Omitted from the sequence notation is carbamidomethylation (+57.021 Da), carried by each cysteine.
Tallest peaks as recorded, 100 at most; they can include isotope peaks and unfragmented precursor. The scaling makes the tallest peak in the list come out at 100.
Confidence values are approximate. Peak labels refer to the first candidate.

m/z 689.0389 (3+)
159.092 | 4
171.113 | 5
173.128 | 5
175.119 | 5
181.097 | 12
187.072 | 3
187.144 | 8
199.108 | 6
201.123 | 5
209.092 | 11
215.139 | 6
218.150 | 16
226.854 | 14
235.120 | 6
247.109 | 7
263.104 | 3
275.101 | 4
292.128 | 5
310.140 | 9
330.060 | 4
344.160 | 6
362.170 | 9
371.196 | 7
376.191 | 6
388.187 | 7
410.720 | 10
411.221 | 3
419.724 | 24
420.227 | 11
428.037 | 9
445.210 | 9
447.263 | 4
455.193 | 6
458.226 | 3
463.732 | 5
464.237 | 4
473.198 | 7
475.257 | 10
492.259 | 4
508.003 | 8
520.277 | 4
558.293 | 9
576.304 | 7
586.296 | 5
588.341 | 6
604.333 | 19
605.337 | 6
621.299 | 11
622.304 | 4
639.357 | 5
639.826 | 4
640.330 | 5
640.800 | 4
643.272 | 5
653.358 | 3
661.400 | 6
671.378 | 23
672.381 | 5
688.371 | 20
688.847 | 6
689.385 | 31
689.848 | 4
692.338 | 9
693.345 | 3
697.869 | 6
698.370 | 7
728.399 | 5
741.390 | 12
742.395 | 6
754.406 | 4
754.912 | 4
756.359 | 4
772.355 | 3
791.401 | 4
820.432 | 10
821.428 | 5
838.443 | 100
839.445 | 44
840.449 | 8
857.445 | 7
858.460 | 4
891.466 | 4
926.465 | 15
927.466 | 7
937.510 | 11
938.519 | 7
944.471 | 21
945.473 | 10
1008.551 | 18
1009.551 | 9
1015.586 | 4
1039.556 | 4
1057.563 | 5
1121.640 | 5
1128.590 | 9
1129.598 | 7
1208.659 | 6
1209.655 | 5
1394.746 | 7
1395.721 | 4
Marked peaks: int(LG) = 171.113; int(PT(-h2o)) = 181.097; int(GE) = 187.072; a2 = 187.144; int(TP) = 199.108; y2-NH3 = 201.123; b2 = 215.139; y2 = 218.150; int(PH) = 235.120; int(T(-h2o)Y) = 247.109; int(PT(-h2o)Y) = 344.160; y7++ = 371.196; y8-H2O++ = 410.720; y8-H2O++ isotope = 411.221; y8++ = 419.724; y8++ isotope = 420.227; int(TPT(-h2o)Y) = 445.210; int(PHGTV) = 492.259; b5 = 558.293; y6 = 604.333; y6 isotope = 605.337; int(PHGTVE) = 621.299; int(PHGTVE) isotope = 622.304; b6-H2O = 653.358; b6 = 671.378; b6 isotope = 672.381; y14++ = 697.869; y14++ isotope = 698.370; b7 = 728.399; y7 = 741.390; y7 isotope = 742.395; y15++ = 754.406; y15++ isotope = 754.912; y8-H2O = 820.432; y8-H2O isotope = 821.428; y8 = 838.443; y8 isotope = 839.445; y8 2nd isotope = 840.449; b8 = 857.445; b9-H2O = 926.465; b9-H2O isotope = 927.466; y9 = 937.510; y9 isotope = 938.519; b9 = 944.471; b9 isotope = 945.473; y10 = 1008.551; y10 isotope = 1009.551; b10-H2O = 1039.556; b10 = 1057.563; y11 = 1121.640; b11 = 1128.590; b11 isotope = 1129.598; y12 = 1208.659; y12 isotope = 1209.655; y14 = 1394.746
Best hit: LTPT(-h2o)YLGESIAVPHGTVEAK
Reliability: 0.75
Could also be: LT(-h2o)PTYLGESIAVPHGTVEAK (confidence 0.05)
The doubt is over which residue is modified.

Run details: Sample: Escherichia coli. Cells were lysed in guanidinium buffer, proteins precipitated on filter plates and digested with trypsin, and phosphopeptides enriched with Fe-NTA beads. The sample: material: cells. Proteins were digested with trypsin. Ion dissociation was performed by HCD.